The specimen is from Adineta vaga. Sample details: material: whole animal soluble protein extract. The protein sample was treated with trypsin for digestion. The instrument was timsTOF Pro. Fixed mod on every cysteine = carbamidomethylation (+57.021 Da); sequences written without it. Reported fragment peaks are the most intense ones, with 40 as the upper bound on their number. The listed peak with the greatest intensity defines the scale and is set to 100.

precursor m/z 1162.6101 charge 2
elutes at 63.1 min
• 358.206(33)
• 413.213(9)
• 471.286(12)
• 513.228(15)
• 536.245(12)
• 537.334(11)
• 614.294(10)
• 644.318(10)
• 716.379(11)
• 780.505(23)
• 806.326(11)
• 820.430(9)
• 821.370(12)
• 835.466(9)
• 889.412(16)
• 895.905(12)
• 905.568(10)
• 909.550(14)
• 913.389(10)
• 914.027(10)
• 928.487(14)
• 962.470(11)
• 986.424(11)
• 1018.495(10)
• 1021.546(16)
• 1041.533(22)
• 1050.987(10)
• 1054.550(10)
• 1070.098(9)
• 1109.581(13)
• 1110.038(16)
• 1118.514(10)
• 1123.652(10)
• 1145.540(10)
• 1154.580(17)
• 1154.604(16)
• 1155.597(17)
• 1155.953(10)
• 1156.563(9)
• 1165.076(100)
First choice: FHVETFQAGQGNVEPIVINPK
Assignment confidence: very likely, 90%
Modified residues: none; Calculated mass: 2323.1961 Da; Precursor error: +4.1 ppm; Order not fixed by the main ion series: F1-T5, F6-Q7, A8-Q10, G11-V13, P15-V17, N19-K21
Ions assigned: 358.206 = y3; 471.286 = y4; 614.294 = b5; 780.505 = y7; 889.412 = b7; 909.550 = y8; 1145.540 = b10